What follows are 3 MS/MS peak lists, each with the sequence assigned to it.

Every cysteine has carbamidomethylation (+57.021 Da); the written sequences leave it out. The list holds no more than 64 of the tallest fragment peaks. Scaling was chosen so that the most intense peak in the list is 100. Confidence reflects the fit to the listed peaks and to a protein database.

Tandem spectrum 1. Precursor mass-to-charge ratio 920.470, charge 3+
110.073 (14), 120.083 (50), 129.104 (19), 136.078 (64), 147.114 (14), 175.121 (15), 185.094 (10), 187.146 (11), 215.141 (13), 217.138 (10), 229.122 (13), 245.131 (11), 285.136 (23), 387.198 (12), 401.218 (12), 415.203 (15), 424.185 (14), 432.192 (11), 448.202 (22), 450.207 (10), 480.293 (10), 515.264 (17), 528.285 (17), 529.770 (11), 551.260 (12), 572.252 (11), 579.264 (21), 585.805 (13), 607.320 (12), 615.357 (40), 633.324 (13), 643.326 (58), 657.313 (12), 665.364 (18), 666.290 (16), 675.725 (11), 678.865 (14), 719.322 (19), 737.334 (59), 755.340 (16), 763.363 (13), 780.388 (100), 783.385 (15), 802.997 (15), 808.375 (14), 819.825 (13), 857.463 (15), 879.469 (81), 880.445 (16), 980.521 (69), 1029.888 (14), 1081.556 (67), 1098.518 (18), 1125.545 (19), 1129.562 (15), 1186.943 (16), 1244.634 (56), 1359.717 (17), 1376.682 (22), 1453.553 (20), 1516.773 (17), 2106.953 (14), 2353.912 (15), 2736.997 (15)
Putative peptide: ITPFGVNQPGPYIMYTTVDANGYLK, strong, 90%
Formula: C128H191N29O37S | Monoisotopic mass: 2758.3676 Da | Share of listed intensity explained: 53% | Bonds covered: 11 of 24 | Measured neutral mass: 2758.388 Da
Annotated peaks: 147.114: y1, 480.293: y4, 665.364: y6, 780.388: y7, 879.469: y8, 980.521: y9, 1081.556: y10, 1244.634: y11, 215.141: b2, 615.357: b6, 857.463: b8, 129.104: y1-H2O, 763.363: y7-NH3, 187.146: a2, 217.138: internal PF-CO, 245.131: internal PF, 415.203: internal PGPY, 515.264: internal PFGVN, 528.285: internal PGPYI, 643.326: internal PFGVNQ, 120.083: F immonium, 136.078: Y immonium

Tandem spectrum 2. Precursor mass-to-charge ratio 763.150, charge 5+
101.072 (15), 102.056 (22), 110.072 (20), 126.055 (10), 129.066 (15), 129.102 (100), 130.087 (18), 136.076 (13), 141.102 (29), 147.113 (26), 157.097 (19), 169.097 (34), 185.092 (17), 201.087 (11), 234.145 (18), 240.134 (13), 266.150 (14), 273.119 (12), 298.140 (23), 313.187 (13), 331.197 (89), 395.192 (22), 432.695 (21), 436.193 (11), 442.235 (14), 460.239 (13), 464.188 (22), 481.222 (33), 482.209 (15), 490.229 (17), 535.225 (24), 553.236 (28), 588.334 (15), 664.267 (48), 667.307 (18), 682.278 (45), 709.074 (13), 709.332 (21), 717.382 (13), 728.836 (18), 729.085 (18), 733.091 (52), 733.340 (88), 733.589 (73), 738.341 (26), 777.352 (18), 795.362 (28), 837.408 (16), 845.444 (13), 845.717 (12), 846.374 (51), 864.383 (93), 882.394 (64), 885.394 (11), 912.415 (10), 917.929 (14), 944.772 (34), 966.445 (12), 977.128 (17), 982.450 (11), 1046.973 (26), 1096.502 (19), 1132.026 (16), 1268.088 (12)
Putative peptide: EQSHAEISPPAESGQAVEECKEEGEEKQEKEPSK at M+1, strong, 90%
Formula: C156H248N44O65S | Monoisotopic mass: 3809.7174 Da | Share of listed intensity explained: 70% | Bonds covered: 19 of 33 | Measured neutral mass: 3810.714 Da (M+1 peak)
Annotated peaks: 147.113: y1, 234.145: y2, 331.197: y3, 460.239: y4, 588.334: y5, 717.382: y6, 845.444: y7, 917.929: y15++, 982.450: y16++, 1046.973: y17++, 1096.502: y18++, 1132.026: y19++, 1268.088: y22++, 845.717: y22+++, 912.415: y24+++, 944.772: y25+++, 977.128: y26+++, 553.236: b5, 682.278: b6, 795.362: b7, 882.394: b8, 490.229: b9++, 129.102: y1-H2O, 130.087: y1-NH3, 313.187: y3-H2O, 157.097: y3-H2O++, 442.235: y4-H2O, 464.188: b4-H2O, 535.225: b5-H2O, 664.267: b6-H2O, 777.352: b7-H2O, 864.383: b8-H2O, 432.695: b8-H2O++, 481.222: b9-H2O++, 102.056: a1, 141.102: internal PA-CO, 169.097: internal PA, 185.092: internal SP, 201.087: internal AE, 266.150: internal PPA, 273.119: internal SGQ, 298.140: internal PAE, 395.192: internal PPAE, 101.072: Q immonium, 110.072: H immonium

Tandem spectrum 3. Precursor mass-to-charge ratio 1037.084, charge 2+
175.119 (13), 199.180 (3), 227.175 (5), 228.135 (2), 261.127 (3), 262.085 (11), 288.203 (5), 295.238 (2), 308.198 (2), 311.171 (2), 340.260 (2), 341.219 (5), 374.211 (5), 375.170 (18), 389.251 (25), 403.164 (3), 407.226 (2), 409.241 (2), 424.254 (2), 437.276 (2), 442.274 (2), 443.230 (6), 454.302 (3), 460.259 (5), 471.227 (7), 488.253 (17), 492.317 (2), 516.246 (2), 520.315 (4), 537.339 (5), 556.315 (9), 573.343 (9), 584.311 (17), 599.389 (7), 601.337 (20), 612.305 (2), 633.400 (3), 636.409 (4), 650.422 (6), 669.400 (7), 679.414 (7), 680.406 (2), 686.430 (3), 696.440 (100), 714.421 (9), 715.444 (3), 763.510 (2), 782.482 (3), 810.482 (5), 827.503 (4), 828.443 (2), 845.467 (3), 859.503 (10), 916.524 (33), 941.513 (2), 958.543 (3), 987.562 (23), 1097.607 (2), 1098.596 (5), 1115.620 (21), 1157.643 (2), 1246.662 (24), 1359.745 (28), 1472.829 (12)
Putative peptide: LLM[+15.9949]NLILMQAGYPPITIR, very strong, 99%
Formula: C95H161N23O24S2 | Monoisotopic mass: 2072.1526 Da | Share of listed intensity explained: 88% | Bonds covered: 15 of 17 | Measured neutral mass: 2072.153 Da
Annotated peaks: 175.119: y1, 288.203: y2, 389.251: y3, 599.389: y5, 696.440: y6, 859.503: y7, 916.524: y8, 987.562: y9, 1115.620: y10, 1246.662: y11, 1359.745: y12, 1472.829: y13, 227.175: b2, 374.211: b3, 488.253: b4, 601.337: b5, 714.421: b6, 827.503: b7, 958.543: b8, 1157.643: b10, 679.414: y6-NH3, 1097.607: y10-H2O, 1098.596: y10-NH3, 424.254: b4-CH4SO, 471.227: b4-NH3, 537.339: b5-CH4SO, 584.311: b5-NH3, 650.422: b6-CH4SO, 763.510: b7-CH4SO, 810.482: b7-NH3, 941.513: b8-NH3, 199.180: a2, 460.259: a4, 573.343: a5, 686.430: a6, 228.135: internal NL, 261.127: internal LM[+15.9949], 262.085: internal M[+15.9949]N, 308.198: internal PPI, 340.260: internal LIL, 341.219: internal NLI, 375.170: internal LM[+15.9949]N, 409.241: internal PPIT, 454.302: internal NLIL

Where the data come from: The origin of the sample is Homo sapiens. The protease here was trypsin. For these spectra the fragmentation method was HCD.